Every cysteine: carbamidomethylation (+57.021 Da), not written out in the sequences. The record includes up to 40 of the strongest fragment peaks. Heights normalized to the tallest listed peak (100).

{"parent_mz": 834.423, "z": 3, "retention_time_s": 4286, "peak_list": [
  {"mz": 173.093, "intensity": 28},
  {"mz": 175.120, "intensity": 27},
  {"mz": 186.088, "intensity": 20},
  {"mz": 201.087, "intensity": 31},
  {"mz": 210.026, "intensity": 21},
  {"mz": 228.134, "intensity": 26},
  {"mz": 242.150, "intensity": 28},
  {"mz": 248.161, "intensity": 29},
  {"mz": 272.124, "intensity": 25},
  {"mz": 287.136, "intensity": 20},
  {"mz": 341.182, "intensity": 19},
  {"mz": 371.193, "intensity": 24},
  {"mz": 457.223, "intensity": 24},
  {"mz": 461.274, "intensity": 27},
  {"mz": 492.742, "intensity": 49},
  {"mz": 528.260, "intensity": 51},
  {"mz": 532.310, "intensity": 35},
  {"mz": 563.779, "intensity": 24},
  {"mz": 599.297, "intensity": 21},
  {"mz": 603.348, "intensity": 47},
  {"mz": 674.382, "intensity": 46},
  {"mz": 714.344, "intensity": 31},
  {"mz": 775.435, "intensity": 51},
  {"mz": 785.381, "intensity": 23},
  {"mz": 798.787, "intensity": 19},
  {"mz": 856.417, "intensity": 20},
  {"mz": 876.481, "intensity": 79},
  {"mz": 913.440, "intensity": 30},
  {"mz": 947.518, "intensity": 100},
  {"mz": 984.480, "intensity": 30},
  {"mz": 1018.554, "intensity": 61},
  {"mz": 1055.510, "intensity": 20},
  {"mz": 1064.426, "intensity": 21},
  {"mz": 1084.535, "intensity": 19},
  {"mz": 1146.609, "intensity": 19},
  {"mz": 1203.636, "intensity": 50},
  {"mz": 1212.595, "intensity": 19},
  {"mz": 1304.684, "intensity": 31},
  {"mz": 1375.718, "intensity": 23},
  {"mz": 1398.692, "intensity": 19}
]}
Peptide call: AVAEASNAAAGAAAATGQAATTAAANVTK
Confidence in the match: very strong
Formula: C102H173N33O40
Share of listed intensity explained: 72%
Bonds covered: 21 of 28
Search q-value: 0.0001
Species: Chlamydomonas reinhardtii
Assignments: 947.518 is y(10) | 876.481 is y(9) | 1018.554 is y(11) | 775.435 is y(8) | 1203.636 is y(13) | 603.348 is y(6) | 674.382 is y(7) | 532.310 is y(5) | 201.087 is AE internal | 714.344 is b(8) | 1304.684 is y(14) | 913.440 is b(11) | 984.480 is b(12) | 248.161 is y(2) | 173.093 is AT internal | 242.150 is b(3) | 461.274 is y(4) | 272.124 is AEA internal | 371.193 is b(4) | 1375.718 is y(15) | 785.381 is b(9) | 856.417 is b(10) | 1055.510 is b(13) | 186.088 is NA internal | 287.136 is TGQ internal | 1146.609 is y(12)

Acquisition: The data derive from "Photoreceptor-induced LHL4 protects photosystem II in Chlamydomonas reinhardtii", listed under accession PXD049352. This one is from Chlamydomonas reinhardtii. Proteins were subjected to digestion with trypsin. The instrument used was Orbitrap Exploris 480.